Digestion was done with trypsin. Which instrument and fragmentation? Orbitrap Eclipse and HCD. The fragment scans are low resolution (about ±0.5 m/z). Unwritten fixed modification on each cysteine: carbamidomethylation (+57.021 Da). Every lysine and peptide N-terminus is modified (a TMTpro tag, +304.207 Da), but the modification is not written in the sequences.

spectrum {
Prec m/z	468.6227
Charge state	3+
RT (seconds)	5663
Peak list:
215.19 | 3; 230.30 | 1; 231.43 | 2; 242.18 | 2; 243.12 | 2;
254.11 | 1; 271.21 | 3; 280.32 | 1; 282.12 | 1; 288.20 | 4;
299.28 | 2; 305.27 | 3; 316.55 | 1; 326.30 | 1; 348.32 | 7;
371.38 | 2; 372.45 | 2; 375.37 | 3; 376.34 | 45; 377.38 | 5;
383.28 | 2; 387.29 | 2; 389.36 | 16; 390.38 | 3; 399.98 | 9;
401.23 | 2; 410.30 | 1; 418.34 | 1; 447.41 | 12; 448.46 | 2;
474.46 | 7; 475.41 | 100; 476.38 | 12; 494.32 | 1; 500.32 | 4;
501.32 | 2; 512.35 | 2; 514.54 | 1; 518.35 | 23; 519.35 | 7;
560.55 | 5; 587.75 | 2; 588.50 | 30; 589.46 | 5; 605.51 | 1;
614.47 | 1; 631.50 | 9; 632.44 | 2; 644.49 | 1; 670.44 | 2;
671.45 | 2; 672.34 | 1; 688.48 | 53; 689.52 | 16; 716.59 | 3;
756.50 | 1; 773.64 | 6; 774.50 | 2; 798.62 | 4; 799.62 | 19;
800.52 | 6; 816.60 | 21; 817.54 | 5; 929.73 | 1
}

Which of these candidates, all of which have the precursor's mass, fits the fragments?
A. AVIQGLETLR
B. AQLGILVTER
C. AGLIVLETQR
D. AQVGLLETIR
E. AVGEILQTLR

Choose A, AVIQGLETLR. b and y ions matched in the spectrum: 14 for A, 2 for B, 2 for C, 10 for D and 8 for E.

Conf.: secure
Marked peaks:
y2-NH3	271.21
y2	288.20
a1	348.32
b1	376.34
b1 isotope	377.38
b5++	387.29
y3	389.36
y3 isotope	390.38
y7-H2O++	399.98
a2	447.41
b2	475.41
b2 isotope	476.38
y4-H2O	500.32
y4-H2O isotope	501.32
y4	518.35
y4 isotope	519.35
a3	560.55
b3	588.50
b3 isotope	589.46
y5	631.50
y5 isotope	632.44
y6-NH3	671.45
y6-NH3 isotope	672.34
y6	688.48
y6 isotope	689.52
b4	716.59
b5	773.64
b5 isotope	774.50
y7-H2O	798.62
y7-NH3	799.62
y7-NH3 isotope	800.52
y7	816.60
y7 isotope	817.54